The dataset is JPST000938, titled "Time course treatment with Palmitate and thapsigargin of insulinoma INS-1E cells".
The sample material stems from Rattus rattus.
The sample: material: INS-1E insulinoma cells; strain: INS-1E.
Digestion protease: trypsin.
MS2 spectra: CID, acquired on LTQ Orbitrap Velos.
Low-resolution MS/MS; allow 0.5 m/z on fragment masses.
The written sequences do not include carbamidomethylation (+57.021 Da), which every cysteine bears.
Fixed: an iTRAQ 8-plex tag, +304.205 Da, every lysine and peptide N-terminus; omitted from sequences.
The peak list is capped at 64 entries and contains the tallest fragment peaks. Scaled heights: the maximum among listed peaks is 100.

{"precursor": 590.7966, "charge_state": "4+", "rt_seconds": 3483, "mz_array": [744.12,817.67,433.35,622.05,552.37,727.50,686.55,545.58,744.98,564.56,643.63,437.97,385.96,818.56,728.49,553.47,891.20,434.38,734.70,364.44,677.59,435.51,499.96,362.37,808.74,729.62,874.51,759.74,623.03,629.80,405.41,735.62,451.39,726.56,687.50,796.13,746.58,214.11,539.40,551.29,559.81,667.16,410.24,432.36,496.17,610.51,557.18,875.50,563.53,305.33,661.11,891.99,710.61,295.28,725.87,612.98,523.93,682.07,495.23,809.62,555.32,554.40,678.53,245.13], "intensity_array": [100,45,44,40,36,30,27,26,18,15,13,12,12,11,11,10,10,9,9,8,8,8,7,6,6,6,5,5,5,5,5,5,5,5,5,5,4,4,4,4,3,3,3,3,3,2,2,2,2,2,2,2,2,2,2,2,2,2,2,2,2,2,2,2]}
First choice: GAFFM[+15.9949]DEDEEVYKR
Certainty: 0.99
Alternatives: n/a
Modified residues: oxidation on M5 | Molecular formula: C91[13C]14H158N24[15N]2O33S | Error: -1.8 ppm | Explained intensity: 69% | Precursor neutral mass: 2359.157 Da
Fragment assignments: b1 (362.37) | y3(2+) (385.96) | a2 (405.41) | b2 (433.35) | b2 iso1 (434.38) | b5(2+) (437.97) | y10(3+) (545.58) | a3 (552.37) | y6(2+) (564.56) | y7(2+) (622.05) | y12(3+) (643.63) | y8(2+) (686.55) | b4 (727.50) | b4 iso1 (728.49) | y9(2+) (744.12) | y10(2+) (817.67) | b5 (874.51) | b5 iso1 (875.50) | y11(2+) (891.20)